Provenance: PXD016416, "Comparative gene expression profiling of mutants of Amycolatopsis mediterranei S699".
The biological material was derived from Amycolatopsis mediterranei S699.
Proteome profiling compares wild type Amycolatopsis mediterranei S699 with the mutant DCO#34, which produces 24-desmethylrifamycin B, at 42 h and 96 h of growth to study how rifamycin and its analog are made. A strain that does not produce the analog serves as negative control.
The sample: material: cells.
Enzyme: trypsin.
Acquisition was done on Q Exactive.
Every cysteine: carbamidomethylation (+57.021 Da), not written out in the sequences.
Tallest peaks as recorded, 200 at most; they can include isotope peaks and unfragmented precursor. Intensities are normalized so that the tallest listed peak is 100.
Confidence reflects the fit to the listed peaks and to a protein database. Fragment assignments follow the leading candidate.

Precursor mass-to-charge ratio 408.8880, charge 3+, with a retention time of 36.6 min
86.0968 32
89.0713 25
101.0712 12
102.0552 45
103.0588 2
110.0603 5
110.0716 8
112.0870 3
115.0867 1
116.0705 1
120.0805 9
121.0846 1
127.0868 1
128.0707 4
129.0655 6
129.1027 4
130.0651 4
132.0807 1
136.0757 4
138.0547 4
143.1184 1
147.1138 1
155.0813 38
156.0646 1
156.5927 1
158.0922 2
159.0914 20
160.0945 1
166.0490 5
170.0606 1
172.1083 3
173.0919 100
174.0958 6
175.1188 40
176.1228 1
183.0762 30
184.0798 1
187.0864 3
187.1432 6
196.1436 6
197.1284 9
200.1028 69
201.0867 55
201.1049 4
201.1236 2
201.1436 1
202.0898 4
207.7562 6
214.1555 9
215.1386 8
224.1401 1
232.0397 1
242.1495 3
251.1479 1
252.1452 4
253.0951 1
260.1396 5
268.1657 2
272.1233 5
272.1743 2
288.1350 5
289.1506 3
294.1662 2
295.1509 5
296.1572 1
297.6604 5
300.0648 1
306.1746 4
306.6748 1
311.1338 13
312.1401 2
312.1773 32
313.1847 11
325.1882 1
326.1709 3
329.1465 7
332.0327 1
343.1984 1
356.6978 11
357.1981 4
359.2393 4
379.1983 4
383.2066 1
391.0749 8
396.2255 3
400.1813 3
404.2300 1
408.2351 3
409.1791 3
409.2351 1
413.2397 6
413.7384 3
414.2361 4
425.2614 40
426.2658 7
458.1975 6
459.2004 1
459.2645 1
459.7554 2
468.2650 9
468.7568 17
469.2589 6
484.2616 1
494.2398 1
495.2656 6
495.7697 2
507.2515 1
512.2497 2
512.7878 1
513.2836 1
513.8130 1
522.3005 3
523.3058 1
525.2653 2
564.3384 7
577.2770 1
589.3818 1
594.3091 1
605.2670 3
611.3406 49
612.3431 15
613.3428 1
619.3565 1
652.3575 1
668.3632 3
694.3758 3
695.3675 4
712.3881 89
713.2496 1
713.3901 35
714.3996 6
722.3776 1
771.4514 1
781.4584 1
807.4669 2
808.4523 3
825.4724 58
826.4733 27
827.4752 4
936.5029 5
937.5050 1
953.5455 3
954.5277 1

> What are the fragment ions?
[(175.1188, "y1 +R"), (312.1773, "y2 +H"), (156.5927, "y2++"), (425.2614, "y3 +L"), (611.3406, "y4 +W"), (306.1746, "y4++"), (712.3881, "y5 +T"), (356.6978, "y5++"), (825.4724, "y6 +I"), (413.2397, "y6++"), (512.7878, "y8++ +AQ"), (201.0867, "b2 +AE"), (272.1233, "b3 +A"), (400.1813, "b4 +Q"), (158.0922, "y1-NH3"), (294.1662, "y2-H2O"), (295.1509, "y2-NH3"), (594.3091, "y4-NH3"), (297.6604, "y4-NH3++"), (694.3758, "y5-H2O"), (695.3675, "y5-NH3"), (807.4669, "y6-H2O"), (808.4523, "y6-NH3"), (404.2300, "y6-H2O++"), (936.5029, "y7-NH3"), (468.2650, "y7-H2O++"), (468.7568, "y7-NH3++"), (183.0762, "b2-H2O"), (173.0919, "a2"), (172.1083, "int(AQ-CO)"), (187.1432, "int(IT-CO)"), (197.1284, "int(IT-H2O)"), (200.1028, "int(AQ)"), (214.1555, "int(QI-CO)"), (215.1386, "int(IT)"), (242.1495, "int(QI)"), (251.1479, "int(LH)"), (260.1396, "int(TW-CO)"), (288.1350, "int(TW)"), (311.1338, "int(EAQ-H2O)"), (313.1847, "int(AQI)"), (325.1882, "int(QIT-H2O)"), (329.1465, "int(EAQ)"), (343.1984, "int(QIT)"), (414.2361, "int(AQIT)"), (86.0968, "imm L/I"), (101.0712, "imm Q"), (102.0552, "imm E"), (110.0716, "imm H"), (112.0870, "imm R-NH3"), (159.0914, "imm W"), (103.0588, "imm E 13C"), (160.0945, "imm W 13C"), (174.0958, "a2 13C"), (176.1228, "y1 13C"), (184.0798, "b2-H2O 13C"), (201.1049, "int(AQ) 13C"), (296.1572, "y2-NH3 13C"), (306.6748, "y4++ 13C"), (312.1401, "int(EAQ-H2O) 13C"), (357.1981, "y5++ 13C"), (413.7384, "y6++ 13C"), (426.2658, "y3 13C"), (469.2589, "y7-NH3++ 13C"), (612.3431, "y4 13C"), (613.3428, "y4 13C2"), (713.3901, "y5 13C"), (714.3996, "y5 13C2"), (826.4733, "y6 13C"), (827.4752, "y6 13C2"), (937.5050, "y7-NH3 13C")]

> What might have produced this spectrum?
AEAQITWLHR
Probability: 0.99
Other possibilities: -

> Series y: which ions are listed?
y1, y2, y3, y4, y5, y6 and y8.